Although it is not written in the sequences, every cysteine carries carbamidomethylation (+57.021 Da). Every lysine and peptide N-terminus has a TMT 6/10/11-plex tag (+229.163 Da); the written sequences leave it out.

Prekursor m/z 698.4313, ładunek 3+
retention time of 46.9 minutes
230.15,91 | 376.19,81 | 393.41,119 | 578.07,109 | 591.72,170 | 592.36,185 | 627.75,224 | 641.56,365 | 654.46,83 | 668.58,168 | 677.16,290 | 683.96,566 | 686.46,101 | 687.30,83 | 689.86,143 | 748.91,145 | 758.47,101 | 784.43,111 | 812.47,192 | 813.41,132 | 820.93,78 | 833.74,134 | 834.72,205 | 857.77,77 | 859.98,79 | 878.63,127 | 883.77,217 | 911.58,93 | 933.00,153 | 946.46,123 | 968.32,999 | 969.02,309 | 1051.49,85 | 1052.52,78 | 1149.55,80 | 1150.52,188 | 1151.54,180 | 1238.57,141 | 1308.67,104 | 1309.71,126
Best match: VVKPGGWVITATPGPR (prob. 99%)
Intensity explained: 25% | Cleavages seen: 8 of 15 | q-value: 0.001 | Protein: 23S rRNA (guanine(745)-N(1))-methyltransferase (rlmA, P36999) | Observed mass: 2092.272 Da | Order not fixed by the main ion series: V1-V2, P4-G5, G6-W7, I9-T10, P13-R16
Ion assignments:
230.15,91 = ? | 376.19,81 = ? | 393.41,119 = b3++ | 578.07,109 = y11++ | 591.72,170 = ? | 592.36,185 = b7++ | 627.75,224 = ? | 641.56,365 = b8++ | 654.46,83 = ? | 668.58,168 = ? | 677.16,290 = ? | 683.96,566 = ? | 686.46,101 = ? | 687.30,83 = ? | 689.86,143 = ? | 748.91,145 = b10++ | 758.47,101 = ? | 784.43,111 = b11++ | 812.47,192 = y8 | 813.41,132 = ? | 820.93,78 = ? | 833.74,134 = y14++ | 834.72,205 = b12++ | 857.77,77 = ? | 859.98,79 = ? | 878.63,127 = ? | 883.77,217 = ? | 911.58,93 = y9 or b14++ | 933.00,153 = ? | 946.46,123 = ? | 968.32,999 = ? | 969.02,309 = ? | 1051.49,85 = ? | 1052.52,78 = ? | 1149.55,80 = ? | 1150.52,188 = ? | 1151.54,180 = ? | 1238.57,141 = ? | 1308.67,104 = y13 | 1309.71,126 = ?

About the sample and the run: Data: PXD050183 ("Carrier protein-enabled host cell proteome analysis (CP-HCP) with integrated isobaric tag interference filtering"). The specimen is from Escherichia coli. The sample: strain: DH5-alpha; material: cell lysate digest; medium: LB broth. Peptides were generated by digestion with trypsin. Fragmentation was carried out by CID, with Orbitrap Fusion as the instrument. Fragments were measured at unit resolution, so match them within 0.5 m/z.